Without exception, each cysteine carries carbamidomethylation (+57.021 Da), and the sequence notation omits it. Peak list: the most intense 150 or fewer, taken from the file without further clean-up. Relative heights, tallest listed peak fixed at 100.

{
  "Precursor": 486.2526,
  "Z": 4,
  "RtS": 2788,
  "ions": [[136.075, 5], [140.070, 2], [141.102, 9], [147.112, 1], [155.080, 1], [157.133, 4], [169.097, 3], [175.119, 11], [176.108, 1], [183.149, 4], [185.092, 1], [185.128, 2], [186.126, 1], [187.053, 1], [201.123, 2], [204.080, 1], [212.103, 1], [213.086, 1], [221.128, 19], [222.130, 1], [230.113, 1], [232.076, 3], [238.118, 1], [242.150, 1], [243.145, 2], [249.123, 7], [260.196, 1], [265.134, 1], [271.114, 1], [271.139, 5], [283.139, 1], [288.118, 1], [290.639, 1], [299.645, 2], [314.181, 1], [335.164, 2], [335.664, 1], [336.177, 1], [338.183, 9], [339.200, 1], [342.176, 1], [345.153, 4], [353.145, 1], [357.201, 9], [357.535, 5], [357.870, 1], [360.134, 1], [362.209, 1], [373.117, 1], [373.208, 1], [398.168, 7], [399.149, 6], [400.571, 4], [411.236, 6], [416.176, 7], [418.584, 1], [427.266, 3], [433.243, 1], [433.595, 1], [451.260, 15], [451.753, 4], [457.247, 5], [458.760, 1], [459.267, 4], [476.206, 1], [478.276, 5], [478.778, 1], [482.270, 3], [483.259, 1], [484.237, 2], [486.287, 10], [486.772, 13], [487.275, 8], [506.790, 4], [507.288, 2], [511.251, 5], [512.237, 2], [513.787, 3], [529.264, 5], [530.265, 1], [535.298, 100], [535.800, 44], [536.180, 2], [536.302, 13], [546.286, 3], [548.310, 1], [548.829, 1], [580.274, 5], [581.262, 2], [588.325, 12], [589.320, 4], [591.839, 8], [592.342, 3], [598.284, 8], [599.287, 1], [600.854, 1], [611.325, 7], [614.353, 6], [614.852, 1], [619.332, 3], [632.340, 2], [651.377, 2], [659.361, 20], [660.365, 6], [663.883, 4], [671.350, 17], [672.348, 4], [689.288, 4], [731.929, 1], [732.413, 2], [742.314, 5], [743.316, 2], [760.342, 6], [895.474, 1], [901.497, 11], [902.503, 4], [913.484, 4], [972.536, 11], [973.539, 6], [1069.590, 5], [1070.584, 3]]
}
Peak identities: y1 +R = 175.119, y2 +Y = 338.183, y4 +HI = 588.325, y5 +A = 659.361, y6 +K[+114.0429] = 901.497, y7 +A = 972.536, y8 +P = 1069.590, y8(2+) = 535.298, y8(3+) = 357.201, y9(2+) +L = 591.839, b2 +QT = 230.113, b4 +AD = 416.176, b5 +I = 529.264, b6 +C = 689.288, b2-18 = 212.103, b2-17 = 213.086, b3-18 = 283.139, b4-18 = 398.168, b4-17 = 399.149, b5-18 = 511.251, b5-17 = 512.237, b7-18 = 742.314, int. PA-28 = 141.102, int. AL-28 = 157.133, int. PA = 169.097, int. AL = 185.128, int. CA-28 = 204.080, int. CA = 232.076, int. TAD = 288.118, int. AK[+114.0429] = 314.181, int. PAK[+114.0429] = 411.236, int. PAK[+114.0429]A = 482.270, int. PAK[+114.0429]AH = 619.332, int. PAK[+114.0429]AHI = 732.413, immonium Y = 136.075, y8(3+)+i = 357.535, y8(3+)+2i = 357.870, b5+i = 530.265, y8(2+)+i = 535.800, y8(2+)+2i = 536.302, y9(2+)+i = 592.342, y5+i = 660.365, b7-18+i = 743.316, y6+i = 902.503, y7+i = 973.539, y8+i = 1070.584
Candidates, best first:
- QTADICALPAK[+114.0429]AHIYR [0.99]
Formula: C84H136N26O25S; Error: -4.0 ppm; Bond coverage: 12 of 15; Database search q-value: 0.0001; Species: Mus musculus; Measured neutral mass: 1940.981 Da; Order taken from the database: Q1-T2, A3-D4, H13-I14

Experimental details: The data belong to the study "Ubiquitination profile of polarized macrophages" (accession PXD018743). The sample comes from Mus musculus. Experimental condition: material: macrophages; treatment: lipopolysaccharide; extract: K-ε-GG ubiquitin remnant peptide enrichment. Protease for the digest: trypsin. Fragment spectra were generated by HCD and measured on Q Exactive.